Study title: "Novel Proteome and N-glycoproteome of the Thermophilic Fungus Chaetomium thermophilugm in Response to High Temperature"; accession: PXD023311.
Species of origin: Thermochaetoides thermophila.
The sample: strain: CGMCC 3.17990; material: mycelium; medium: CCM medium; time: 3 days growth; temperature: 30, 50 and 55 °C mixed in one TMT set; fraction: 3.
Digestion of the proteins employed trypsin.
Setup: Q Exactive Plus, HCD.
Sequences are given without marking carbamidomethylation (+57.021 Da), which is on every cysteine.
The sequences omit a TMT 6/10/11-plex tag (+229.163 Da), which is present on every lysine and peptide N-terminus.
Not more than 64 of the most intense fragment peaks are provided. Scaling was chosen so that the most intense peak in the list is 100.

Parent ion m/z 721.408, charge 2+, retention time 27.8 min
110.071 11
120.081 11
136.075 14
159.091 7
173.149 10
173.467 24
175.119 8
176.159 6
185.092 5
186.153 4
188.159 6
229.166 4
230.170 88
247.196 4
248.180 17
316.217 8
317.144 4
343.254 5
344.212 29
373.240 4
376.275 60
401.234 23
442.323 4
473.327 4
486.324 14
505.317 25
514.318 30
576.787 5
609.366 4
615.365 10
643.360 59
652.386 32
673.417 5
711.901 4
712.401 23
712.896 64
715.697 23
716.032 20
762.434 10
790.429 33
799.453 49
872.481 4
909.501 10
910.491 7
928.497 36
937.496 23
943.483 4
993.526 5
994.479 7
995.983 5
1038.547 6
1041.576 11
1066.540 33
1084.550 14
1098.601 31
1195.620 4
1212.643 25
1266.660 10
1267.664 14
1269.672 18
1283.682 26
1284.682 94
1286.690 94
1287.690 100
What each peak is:
ion	m/z
y1 +K	376.275
y2 +E	505.317
y3 +F	652.386
y4 +F	799.453
y5 +E	928.497
y6 +L	1041.576
y7 +G	1098.601
b1 +N	344.212
b2 +G	401.234
b3 +L	514.318
b4 +E	643.360
b5 +F	790.429
b6 +F	937.496
b7 +E	1066.540
y5-H2O	910.491
a1	316.217
a2	373.240
a3	486.324
a4	615.365
a5	762.434
a6	909.501
a7	1038.547
p-H2O++	712.401
p-NH3++	712.896
F immonium	120.081
whole tag	230.170
ID: NGLEFFEK (confident, 99%)
Formula: C62[13C]8H106N12[15N]2O18
Theoretical neutral mass: 1440.8019 Da
Intensity explained: 54%
From protein: Terpene cyclase/mutase family member (CTHT_0027770, G0S783)
Precursor neutral mass: 1440.801 Da
Residues the ladder does not order: none